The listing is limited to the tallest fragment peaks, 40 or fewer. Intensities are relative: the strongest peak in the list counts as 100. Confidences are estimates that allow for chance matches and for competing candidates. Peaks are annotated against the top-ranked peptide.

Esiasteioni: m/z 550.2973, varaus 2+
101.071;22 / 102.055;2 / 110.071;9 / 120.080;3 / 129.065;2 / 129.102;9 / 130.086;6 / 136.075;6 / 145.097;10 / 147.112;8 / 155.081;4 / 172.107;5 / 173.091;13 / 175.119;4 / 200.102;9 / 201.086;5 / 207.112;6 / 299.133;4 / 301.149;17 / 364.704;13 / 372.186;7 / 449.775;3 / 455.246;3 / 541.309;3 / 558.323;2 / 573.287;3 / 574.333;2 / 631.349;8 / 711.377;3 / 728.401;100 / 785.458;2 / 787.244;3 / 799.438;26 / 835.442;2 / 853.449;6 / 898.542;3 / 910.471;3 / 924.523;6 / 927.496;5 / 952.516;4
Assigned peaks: imm Q = 101.07 | GA internal = 129.07 | a2 = 145.10 | b2-H2O = 155.08 | AQ-CO internal = 172.11 | b2 = 173.09 | y1 = 175.12 | AQ internal = 200.10 | b3 = 301.15 | y8^2 = 364.70 | b4 = 372.19 | y10-H2O^2 = 455.25 | y6 = 574.33 | y7 = 631.35 | y8-NH3 = 711.38 | y8 = 728.40 | y9 = 799.44 | y10-NH3 = 910.47 | y10 = 927.50
Peptide candidates:
1. TAQAPGGTGALR | 0.99
Modified residues: none; Chemical formula: C45H78N16O16; Calculated monoisotopic mass: 1098.5782 Da; Matched intensity: 73%; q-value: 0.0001; Protein match: Aminotransferase (VC_1293, Q9KSG3); Organism: Vibrio cholerae

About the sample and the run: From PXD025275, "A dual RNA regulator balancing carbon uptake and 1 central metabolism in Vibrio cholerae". The sample under study is from Vibrio cholerae O1 biovar El Tor str. N16961. Sample details: material: cell lysate immunoprecipitate; genotype: wild type with SPA-tagged vcdP over-expression plasmid; treatment: anti-FLAG pull-down; medium: LB; time: mid-log phase. Proteins were subjected to digestion with trypsin. Setup: Q Exactive Plus, HCD.